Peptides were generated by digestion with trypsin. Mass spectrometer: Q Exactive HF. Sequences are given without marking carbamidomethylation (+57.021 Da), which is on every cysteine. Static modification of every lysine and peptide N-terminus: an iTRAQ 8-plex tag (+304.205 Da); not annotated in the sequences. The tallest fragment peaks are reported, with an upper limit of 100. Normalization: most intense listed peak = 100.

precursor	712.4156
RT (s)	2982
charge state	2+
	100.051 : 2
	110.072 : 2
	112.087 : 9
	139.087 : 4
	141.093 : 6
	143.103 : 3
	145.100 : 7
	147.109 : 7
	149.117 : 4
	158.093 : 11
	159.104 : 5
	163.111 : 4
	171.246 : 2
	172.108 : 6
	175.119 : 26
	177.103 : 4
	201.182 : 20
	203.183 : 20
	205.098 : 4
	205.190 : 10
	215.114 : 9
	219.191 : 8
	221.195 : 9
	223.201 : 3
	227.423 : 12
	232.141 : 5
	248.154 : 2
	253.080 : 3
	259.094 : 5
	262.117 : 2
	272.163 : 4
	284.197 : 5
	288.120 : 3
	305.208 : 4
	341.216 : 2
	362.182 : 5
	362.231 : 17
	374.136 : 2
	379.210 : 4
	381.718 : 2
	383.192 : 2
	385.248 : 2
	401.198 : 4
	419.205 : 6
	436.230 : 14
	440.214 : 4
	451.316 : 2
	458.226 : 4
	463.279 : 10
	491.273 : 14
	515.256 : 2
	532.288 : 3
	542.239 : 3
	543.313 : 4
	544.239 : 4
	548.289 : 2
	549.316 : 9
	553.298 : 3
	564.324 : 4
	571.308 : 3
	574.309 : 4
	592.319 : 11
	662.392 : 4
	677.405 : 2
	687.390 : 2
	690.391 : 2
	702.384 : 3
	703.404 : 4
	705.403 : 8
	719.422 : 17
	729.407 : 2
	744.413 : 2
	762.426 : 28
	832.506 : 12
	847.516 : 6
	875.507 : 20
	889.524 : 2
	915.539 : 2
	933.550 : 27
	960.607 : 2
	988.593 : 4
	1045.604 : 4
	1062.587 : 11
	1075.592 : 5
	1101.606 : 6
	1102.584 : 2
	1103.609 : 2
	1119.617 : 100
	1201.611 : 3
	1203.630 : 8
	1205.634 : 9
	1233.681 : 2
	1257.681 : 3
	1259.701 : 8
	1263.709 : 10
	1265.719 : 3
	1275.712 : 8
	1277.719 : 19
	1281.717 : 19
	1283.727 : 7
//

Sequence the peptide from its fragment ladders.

Since the precursor at m/z 712.4156 has charge 2+, its neutral mass is 1422.817 Da.

The y-ion series, read from the C-terminus, with a start of 19.018 (water plus a proton):
y1 175.119: +156.101 = R
y2 232.141: +57.022 = G
y3 379.210: +147.069 = F
y4 436.230: +57.020 = G
y5 549.316: +113.086 = L/I
y6 662.392: +113.076 = L/I
y7 719.422: +57.030 = G
y8 832.506: +113.084 = L/I
y9 933.550: +101.044 = T
y10 1062.587: +129.037 = E
Delta mass, final y ion to intact peptide (MH+): 361.24 = G with the terminal +304.21

b ladder as read from the N-terminus, with a proton (1.007) as the base:
b1 362.231: +361.224 = G with the terminal +304.21
b2 491.273: +129.042 = E
b3 592.319: +101.046 = T
b4 705.403: +113.084 = L/I
b5 762.426: +57.023 = G
b6 875.507: +113.081 = L/I
b7 988.593: +113.086 = L/I
b8 1045.604: +57.011 = G
Difference between MH+ less water and the last b ion: 360.21 = residues not identified by this step

Matched to GETLGLIGFGR, 1422.814 Da calc. These steps cannot tell L from I.

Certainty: 0.99
Fragment matches: 112.087: immonium R-NH3, 158.093: y1-NH3, 175.119: y1, 215.114: y2-NH3, 232.141: y2, 262.117: internal GFG, 284.197: internal LGL, 341.216: internal GLIG, 362.182: y3-NH3, 362.231: b1, 379.210: y3, 401.198: internal ETLG, 419.205: y4-NH3, 436.230: y4, 463.279: a2, 491.273: b2, 532.288: y5-NH3, 549.316: y5, 564.324: a3, 574.309: b3-H2O, 592.319: b3, 662.392: y6, 677.405: a4, 687.390: b4-H2O, 702.384: y7-NH3, 703.404: precursor-H2O^2+, 705.403: b4, 719.422: y7, 744.413: b5-H2O, 762.426: b5, 832.506: y8, 847.516: a6, 875.507: b6, 915.539: y9-H2O, 933.550: y9, 988.593: b7, 1045.604: b8, 1062.587: y10